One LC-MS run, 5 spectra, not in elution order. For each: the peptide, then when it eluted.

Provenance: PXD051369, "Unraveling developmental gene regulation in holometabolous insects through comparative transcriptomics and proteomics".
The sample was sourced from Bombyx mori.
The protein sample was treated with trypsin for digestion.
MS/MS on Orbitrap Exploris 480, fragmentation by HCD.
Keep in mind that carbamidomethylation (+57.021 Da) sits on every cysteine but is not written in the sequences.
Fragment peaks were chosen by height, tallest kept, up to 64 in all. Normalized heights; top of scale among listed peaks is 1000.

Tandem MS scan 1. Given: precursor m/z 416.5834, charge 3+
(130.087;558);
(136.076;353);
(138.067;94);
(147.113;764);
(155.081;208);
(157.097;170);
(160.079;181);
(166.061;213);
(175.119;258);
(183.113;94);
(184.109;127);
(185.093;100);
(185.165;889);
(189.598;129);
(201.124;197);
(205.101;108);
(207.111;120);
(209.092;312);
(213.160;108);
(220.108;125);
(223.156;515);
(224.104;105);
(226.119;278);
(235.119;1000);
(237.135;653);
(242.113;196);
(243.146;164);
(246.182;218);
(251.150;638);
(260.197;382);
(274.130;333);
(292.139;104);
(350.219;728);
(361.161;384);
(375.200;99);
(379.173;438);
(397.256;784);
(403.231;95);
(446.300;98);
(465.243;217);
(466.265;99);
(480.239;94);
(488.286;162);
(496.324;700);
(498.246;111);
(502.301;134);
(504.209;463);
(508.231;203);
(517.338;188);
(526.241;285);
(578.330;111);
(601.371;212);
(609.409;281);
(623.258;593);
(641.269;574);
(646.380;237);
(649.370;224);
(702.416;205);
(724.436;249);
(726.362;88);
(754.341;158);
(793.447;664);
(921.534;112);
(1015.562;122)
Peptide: VINKFEASLVK - 0.99
Assignments:
m/z 185.165: a2
m/z 147.113: y1
m/z 793.447: y7
m/z 130.087: y1-NH3
m/z 646.380: y6
m/z 246.182: y2
m/z 517.338: y5
m/z 921.534: y8
m/z 213.160: b2
m/z 446.300: y4
Likely interfering peptide: HPGSFDIVHIK (3+, m/z 417.23): b2 235.119, y2 260.197, b3 292.139, b4 379.173, y3 397.256, y4 496.324, b5 526.241, y5 609.409, b6 641.269, y6 724.436, y9 1015.562
tR = 62.1 min

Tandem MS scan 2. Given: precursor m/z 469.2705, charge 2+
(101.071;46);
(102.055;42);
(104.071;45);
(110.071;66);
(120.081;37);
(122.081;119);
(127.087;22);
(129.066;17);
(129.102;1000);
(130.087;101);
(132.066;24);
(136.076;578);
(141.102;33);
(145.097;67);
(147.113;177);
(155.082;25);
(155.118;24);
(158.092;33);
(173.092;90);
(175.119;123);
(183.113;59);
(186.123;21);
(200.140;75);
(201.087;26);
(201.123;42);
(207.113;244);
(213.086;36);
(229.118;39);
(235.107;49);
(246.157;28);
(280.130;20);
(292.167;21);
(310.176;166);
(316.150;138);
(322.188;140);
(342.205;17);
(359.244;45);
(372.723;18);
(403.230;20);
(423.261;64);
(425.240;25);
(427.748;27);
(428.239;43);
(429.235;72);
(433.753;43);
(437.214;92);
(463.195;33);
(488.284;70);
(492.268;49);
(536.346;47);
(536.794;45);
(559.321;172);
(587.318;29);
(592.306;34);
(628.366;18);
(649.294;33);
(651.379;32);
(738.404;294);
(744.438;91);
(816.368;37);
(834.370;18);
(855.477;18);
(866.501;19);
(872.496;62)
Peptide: AKSDILYK - 0.99
Assignments:
m/z 129.102: y1-H2O
m/z 136.076: immonium Y
m/z 738.404: y6
m/z 147.113: y1
m/z 310.176: y2
m/z 316.150: int(SDI)
m/z 130.087: y1-NH3
m/z 200.140: b2
m/z 429.235: int(SDIL)
m/z 423.261: y3
m/z 183.113: b2-NH3
m/z 536.346: y4
m/z 433.753: y7^2+
m/z 651.379: y5
m/z 425.240: y7-NH3^2+
m/z 292.167: y2-H2O
m/z 866.501: y7
m/z 628.366: b6
m/z 342.205: int(DIL)
tR = 34.3 min

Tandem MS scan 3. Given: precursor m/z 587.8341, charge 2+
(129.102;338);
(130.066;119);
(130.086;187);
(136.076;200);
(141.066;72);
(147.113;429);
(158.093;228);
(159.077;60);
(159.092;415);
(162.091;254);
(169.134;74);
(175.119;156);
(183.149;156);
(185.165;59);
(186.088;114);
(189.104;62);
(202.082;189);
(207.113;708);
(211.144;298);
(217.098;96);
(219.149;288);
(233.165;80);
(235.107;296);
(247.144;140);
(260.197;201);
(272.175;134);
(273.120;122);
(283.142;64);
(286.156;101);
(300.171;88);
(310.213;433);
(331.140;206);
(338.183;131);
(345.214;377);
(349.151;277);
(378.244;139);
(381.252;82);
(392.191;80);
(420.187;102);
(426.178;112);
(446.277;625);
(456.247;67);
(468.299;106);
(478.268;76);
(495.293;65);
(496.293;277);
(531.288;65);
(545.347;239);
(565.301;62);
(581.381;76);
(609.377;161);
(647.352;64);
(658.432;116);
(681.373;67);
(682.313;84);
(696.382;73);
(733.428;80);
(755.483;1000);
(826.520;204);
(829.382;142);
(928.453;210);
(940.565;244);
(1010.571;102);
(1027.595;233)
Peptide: FSNAPLVWLK - 0.99
Assignments:
m/z 755.483: y6
m/z 207.113: a2
m/z 446.277: y3
m/z 310.213: int(PLV)
m/z 147.113: y1
m/z 159.092: immonium W
m/z 129.102: y1-H2O
m/z 211.144: int(PL)
m/z 235.107: b2
m/z 349.151: b3
m/z 496.293: int(PLVW)
m/z 940.565: y8
m/z 545.347: y4
m/z 1027.595: y9
m/z 158.093: int(NA-CO)
m/z 331.140: b3-H2O
m/z 826.520: y7
m/z 260.197: y2
m/z 202.082: int(SN)
m/z 130.086: y1-NH3
m/z 609.377: int(PLVWL)
m/z 183.149: int(PL-CO)
m/z 378.244: y6^2+
m/z 272.175: int(WL-CO)
m/z 273.120: int(SNA)
m/z 658.432: y5
m/z 186.088: int(NA)
m/z 1010.571: y9-NH3
m/z 420.187: b4
m/z 286.156: int(VW)
m/z 217.098: b2-H2O
m/z 300.171: int(WL)
m/z 381.252: int(APLV)
m/z 392.191: a4
m/z 283.142: int(NAP)
tR = 101.5 min

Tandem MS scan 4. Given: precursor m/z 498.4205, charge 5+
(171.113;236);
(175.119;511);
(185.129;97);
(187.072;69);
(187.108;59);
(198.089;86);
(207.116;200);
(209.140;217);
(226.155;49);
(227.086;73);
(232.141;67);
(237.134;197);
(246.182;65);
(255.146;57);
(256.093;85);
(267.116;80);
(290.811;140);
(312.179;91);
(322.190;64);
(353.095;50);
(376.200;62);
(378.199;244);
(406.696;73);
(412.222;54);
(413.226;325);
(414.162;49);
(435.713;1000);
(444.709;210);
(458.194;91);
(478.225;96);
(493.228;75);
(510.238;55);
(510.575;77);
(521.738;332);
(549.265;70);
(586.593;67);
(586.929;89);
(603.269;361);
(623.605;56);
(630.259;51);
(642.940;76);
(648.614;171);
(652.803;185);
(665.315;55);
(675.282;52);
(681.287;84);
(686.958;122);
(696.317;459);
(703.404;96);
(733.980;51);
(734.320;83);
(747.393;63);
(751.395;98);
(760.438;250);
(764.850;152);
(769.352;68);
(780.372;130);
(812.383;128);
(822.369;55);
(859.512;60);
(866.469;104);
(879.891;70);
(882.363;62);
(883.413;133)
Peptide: LGTGTDGENDHSVYGDDRADTHR - 0.99
Assignments:
m/z 435.713: y7^2+
m/z 175.119: y1
m/z 696.317: y12^2+
m/z 603.269: y10^2+
m/z 521.738: y9^2+
m/z 413.226: y3
m/z 378.199: y6^2+
m/z 171.113: b2
m/z 207.116: y3^2+
m/z 652.803: y11^2+
m/z 648.614: y17^3+
m/z 764.850: y13^2+
m/z 290.811: y7^3+
m/z 686.958: y18^3+
m/z 312.179: y2
m/z 586.929: y15^3+ 13C
m/z 510.575: y13^3+ 13C
m/z 493.228: y8^2+
m/z 187.072: int(GE)
m/z 586.593: y15^3+
m/z 187.108: int(SV)
m/z 822.369: y14^2+
m/z 510.238: y13^3+
m/z 412.222: b5-H2O
tR = 33.0 min

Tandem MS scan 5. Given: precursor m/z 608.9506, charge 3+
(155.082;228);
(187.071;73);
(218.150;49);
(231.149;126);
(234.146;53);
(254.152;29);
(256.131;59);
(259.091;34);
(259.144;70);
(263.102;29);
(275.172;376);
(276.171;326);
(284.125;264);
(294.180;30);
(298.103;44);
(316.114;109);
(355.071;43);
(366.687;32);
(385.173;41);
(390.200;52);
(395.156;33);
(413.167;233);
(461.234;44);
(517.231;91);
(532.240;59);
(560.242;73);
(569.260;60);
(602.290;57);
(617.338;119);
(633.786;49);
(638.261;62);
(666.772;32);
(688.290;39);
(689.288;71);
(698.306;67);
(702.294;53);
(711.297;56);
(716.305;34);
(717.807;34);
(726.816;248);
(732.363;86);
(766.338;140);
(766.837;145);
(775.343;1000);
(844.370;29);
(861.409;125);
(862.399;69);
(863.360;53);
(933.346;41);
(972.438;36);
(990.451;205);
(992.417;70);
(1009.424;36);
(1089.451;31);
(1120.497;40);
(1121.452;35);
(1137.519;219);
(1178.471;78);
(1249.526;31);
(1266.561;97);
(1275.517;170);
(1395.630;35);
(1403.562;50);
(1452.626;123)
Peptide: FKPGEEFEEDRADGAK - 0.99
Assignments:
m/z 775.343: y14^2+
m/z 275.172: y3
m/z 276.171: b2
m/z 284.125: int(PGE)
m/z 726.816: y13^2+
m/z 413.167: int(PGEE)
m/z 155.082: int(PG)
m/z 1137.519: y10
m/z 990.451: y9
m/z 766.837: b13-H2O^2+
m/z 766.338: y14-H2O^2+
m/z 861.409: y8
m/z 1452.626: y13
m/z 617.338: y6
m/z 316.114: int(GEE)
m/z 1266.561: y11
m/z 517.231: y14^3+
m/z 732.363: y7
m/z 187.071: int(GE)
m/z 259.144: b2-NH3
m/z 698.306: y12^2+
m/z 569.260: y10^2+
m/z 390.200: y4
m/z 218.150: y2
m/z 633.786: y11^2+
m/z 298.103: int(GEE-H2O)
m/z 461.234: y5
m/z 1120.497: y10-NH3
m/z 972.438: y9-H2O
m/z 717.807: y13-H2O^2+
m/z 259.091: int(EE)
m/z 366.687: y7^2+
m/z 1249.526: y11-NH3
tR = 44.7 min